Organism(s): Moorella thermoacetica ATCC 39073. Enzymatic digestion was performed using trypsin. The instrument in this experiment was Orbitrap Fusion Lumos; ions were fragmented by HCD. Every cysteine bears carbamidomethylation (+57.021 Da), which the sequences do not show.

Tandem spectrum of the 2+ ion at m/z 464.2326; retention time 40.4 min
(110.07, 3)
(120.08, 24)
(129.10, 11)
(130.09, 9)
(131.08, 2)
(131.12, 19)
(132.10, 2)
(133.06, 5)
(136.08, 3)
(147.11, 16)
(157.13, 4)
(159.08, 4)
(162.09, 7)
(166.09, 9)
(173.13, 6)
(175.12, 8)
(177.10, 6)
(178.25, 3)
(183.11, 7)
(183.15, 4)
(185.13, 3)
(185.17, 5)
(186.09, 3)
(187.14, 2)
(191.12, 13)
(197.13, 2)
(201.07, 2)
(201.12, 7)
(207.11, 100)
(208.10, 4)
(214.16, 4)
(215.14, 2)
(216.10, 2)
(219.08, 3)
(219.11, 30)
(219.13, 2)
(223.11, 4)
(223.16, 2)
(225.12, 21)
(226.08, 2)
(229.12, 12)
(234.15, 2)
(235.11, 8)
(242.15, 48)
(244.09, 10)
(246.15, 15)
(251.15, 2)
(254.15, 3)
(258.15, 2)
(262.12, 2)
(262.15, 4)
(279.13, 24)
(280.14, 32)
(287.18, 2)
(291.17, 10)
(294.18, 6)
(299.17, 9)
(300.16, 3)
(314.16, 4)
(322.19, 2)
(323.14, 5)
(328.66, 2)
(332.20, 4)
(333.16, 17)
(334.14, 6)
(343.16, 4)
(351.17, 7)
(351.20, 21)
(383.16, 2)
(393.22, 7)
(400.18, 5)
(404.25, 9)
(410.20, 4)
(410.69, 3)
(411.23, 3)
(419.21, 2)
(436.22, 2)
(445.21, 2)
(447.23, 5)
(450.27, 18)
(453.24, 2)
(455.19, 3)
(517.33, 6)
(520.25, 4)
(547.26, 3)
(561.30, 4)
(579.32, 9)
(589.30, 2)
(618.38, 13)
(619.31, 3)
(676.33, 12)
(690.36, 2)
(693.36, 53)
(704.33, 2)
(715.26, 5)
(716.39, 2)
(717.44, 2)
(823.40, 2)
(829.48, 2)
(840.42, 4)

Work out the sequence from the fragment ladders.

With m/z 464.2326 and charge 2+, the precursor has a neutral mass of 926.451 Da.

Here is the y series, read from the C-terminus and starting from water plus a proton (19.018):
y1 147.11: +128.09 = K
y2 294.18: +147.07 = F
y3 351.20: +57.02 = G
y4 450.27: +99.07 = V
y5 579.32: +129.05 = E
y6 693.36: +114.04 = N
y7 840.42: +147.06 = F
From the end of the y ladder to the whole peptide (MH+): 87.04 = S

Sequence matched: SFNEVGFK (theoretical mass 926.450 Da).

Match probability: 99%
Annotated peaks: imm F = 120.08, y1-18 = 129.10, y1-17 = 130.09, y1 = 147.11, a2 = 207.11, b2 = 235.11, y2 = 294.18, int. NEV = 343.16, y3 = 351.20, int. NEVG = 400.18, y4 = 450.27, y5-18 = 561.30, y5 = 579.32, y6-17 = 676.33, y6 = 693.36, y7-17 = 823.40, y7 = 840.42